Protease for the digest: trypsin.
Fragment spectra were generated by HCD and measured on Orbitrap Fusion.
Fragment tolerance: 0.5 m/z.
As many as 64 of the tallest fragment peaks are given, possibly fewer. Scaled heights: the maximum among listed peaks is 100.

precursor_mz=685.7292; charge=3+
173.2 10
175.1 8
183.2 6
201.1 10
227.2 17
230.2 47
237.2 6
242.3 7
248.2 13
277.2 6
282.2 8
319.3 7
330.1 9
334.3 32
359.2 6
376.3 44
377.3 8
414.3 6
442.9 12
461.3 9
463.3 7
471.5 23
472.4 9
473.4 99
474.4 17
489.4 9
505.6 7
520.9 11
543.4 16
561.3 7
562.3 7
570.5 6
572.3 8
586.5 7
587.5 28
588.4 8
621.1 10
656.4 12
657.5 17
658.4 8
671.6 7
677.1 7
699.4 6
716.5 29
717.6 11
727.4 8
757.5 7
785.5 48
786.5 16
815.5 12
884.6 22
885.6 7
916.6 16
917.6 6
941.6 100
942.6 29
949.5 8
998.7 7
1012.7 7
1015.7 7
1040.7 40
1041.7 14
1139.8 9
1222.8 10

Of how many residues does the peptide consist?
It contains 15 residues.

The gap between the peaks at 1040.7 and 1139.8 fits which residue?
The spacing of 99.1 matches valine (V), whose residue mass is 99.1.

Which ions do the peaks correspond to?
y1 +K(tmt) = 376.3 | y2 +P = 473.4 | y2++ = 237.2 | y3 +N = 587.5 | y4 +E = 716.5 | y5 +V = 815.5 | y6 +T = 916.6 | y7 +V = 1015.7 | y9++ +GV = 586.5 | b2 +(tmt)-PS = 414.3 | b3 +E = 543.4 | b4 +I = 656.4 | b5 +E = 785.5 | b6 +V = 884.6 | b6++ = 442.9 | b7 +G = 941.6 | b7++ = 471.5 | b8 +V = 1040.7 | b8++ = 520.9 | b9 +V = 1139.8 | b10++ +T = 621.1 | y4-NH3 = 699.4 | y7-NH3 = 998.7 | b9-H2O++ = 561.3 | b10-H2O = 1222.8 | y1 13C = 377.3 | y2 13C = 474.4 | y3 13C = 588.4 | y4 13C = 717.6 | b5 13C = 786.5 | b6 13C = 885.6 | y6 13C = 917.6 | b7 13C = 942.6 | b8 13C = 1041.7

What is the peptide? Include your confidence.
(tmt)-PSEIEVGVVTVENPK(tmt)
ID confidence: very strong

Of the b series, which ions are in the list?
b2, b3, b4, b5, b6, b7, b8, b9 and b10.

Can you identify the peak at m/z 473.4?
The ion observed at m/z 473.4 is y2. It represents the last 2 residues (PK), charge 1+.